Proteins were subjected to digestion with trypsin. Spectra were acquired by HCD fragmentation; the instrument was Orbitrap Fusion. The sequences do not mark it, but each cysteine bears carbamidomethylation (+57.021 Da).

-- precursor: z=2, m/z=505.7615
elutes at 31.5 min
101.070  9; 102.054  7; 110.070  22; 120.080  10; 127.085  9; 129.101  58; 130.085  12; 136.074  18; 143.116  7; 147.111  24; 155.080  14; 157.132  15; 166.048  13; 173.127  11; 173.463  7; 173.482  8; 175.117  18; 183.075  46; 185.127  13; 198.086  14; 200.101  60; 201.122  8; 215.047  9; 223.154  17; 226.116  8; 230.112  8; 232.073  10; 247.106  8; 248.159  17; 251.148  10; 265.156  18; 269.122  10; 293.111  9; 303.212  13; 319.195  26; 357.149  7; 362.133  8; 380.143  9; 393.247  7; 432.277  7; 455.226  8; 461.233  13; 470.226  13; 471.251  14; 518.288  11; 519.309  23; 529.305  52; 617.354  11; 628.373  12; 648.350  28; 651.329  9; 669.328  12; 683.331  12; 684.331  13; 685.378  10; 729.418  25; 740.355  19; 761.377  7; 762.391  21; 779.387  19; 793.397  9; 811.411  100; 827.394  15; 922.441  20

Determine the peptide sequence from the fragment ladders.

Precursor m/z 505.7615, charge 2+, neutral mass 1009.508 Da.

The y-ion series, read from the C-terminus, with a start of 19.018 (water plus a proton):
y1 147.111: +128.093 = K
y2 248.159: +101.048 = T
y3 319.195: +71.036 = A
y4 432.277: +113.082 = L/I
y5 519.309: +87.032 = S
y6 648.350: +129.041 = E
y7 811.411: +163.061 = Y
The whole peptide (MH+) lies 199.10 above the last y ion, matching perhaps A + Q (order unknown)

So far the sequence reads [199.10]YESLATK, with masses in place of the unread parts. L is written for L/I.

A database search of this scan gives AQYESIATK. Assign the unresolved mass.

The gap of 199.10 is AQ, calculated 199.096.
Total: 1009.508 Da calculated, 1009.508 Da from the precursor.

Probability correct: 99%
Peaks accounted for: immonium Q = 101.070; immonium E = 102.054; y1-H2O = 129.101; y1-NH3 = 130.085; immonium Y = 136.074; y1 = 147.111; b2-NH3 = 183.075; b2 = 200.101; y2 = 248.159; y3 = 319.195; int(YES-H2O) = 362.133; int(YES) = 380.143; y4 = 432.277; y8-H2O 2+ = 461.233; y5 = 519.309; y6 = 648.350; y7-H2O = 793.397; y7 = 811.411; y8-NH3 = 922.441